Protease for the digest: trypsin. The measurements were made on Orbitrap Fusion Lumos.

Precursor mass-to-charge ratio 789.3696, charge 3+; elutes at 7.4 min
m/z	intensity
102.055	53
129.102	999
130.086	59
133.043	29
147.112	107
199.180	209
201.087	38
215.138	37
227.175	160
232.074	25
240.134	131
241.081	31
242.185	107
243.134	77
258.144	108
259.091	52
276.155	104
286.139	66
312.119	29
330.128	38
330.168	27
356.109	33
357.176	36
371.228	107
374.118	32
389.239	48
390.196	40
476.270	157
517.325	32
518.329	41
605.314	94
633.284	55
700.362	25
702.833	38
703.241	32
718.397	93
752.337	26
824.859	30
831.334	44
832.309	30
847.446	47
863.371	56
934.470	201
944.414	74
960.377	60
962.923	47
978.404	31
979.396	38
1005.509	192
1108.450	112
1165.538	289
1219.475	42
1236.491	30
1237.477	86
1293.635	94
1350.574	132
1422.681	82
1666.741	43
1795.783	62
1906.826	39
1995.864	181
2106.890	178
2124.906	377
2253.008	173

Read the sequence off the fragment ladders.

The precursor, m/z 789.3696 with charge state 3+, has neutral mass 2365.087 Da.

y ions in order from the C-terminus, measured from water plus a proton (19.018):
y1 147.112: +128.094 = K
y2 276.155: +129.043 = E
y3 389.239: +113.084 = L/I
y4 476.270: +87.031 = S
y5 605.314: +129.044 = E
y6 718.397: +113.083 = L/I
y7 847.446: +129.049 = E
y8 934.470: +87.024 = S
y9 1005.509: +71.039 = A
y10 1165.538: +160.029 = C(+57.02)
y11 1293.635: +128.097 = K
y12 1422.681: +129.046 = E
y14 1666.741: +244.060 = possibly D + E
y15 1795.783: +129.042 = E
y17 1995.864: +200.081 = possibly A + E
y18 2124.906: +129.042 = E
y19 2253.008: +128.102 = K
Remainder from the last y ion to MH+: 113.09 = L/I

The b series is read from the N-terminus and starts from a proton (1.007):
b2 242.185: +241.178 = possibly K + L/I
b3 371.228: +129.043 = E
b? 944.414: +573.186 = an unresolved gap

From these steps alone: LKE<gap 200.081>E<gap 244.060>EKC(+57.02)ASELESLEK. Any L could be I.

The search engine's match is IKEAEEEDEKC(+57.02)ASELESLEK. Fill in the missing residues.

200.081 = AE (calculated 200.080)
244.060 = ED (calculated 244.070)
Its calculated mass is 2365.084 Da, and the precursor gives 2365.087.

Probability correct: 99%
Peak labels:
- 147.112: y1+ +K
- 276.155: y2+ +E
- 389.239: y3+ +L
- 476.270: y4+ +S
- 605.314: y5+ +E
- 718.397: y6+ +L
- 847.446: y7+ +E
- 934.470: y8+ +S
- 1005.509: y9+ +A
- 1165.538: y10+ +C(+57.02)
- 1293.635: y11+ +K
- 1422.681: y12+ +E
- 1666.741: y14+ +ED
- 1795.783: y15+ +E
- 962.923: y16++ +E
- 1995.864: y17+ +A
- 2124.906: y18+ +E
- 2253.008: y19+ +K
- 242.185: b2+ +IK
- 371.228: b3+ +E
- 944.414: b8+
- 824.859: b14++
- 129.102: y1-H2O+
- 130.086: y1-NH3+
- 258.144: y2-H2O+
- 702.833: y12-H2O++
- 1906.826: y16-H2O+
- 2106.890: y18-H2O+
- 201.087: internal-EA
- 215.138: internal-EL-CO
- 232.074: internal-C(+57.02)A
- 241.081: internal-EE-H2O
- 243.134: internal-EL
- 259.091: internal-EE
- 312.119: internal-EAE-H2O
- 330.128: internal-EAE
- 330.168: internal-SEL
- 356.109: internal-EED-H2O
- 374.118: internal-EED
- 102.055: E immonium
- 133.043: C(cam) immonium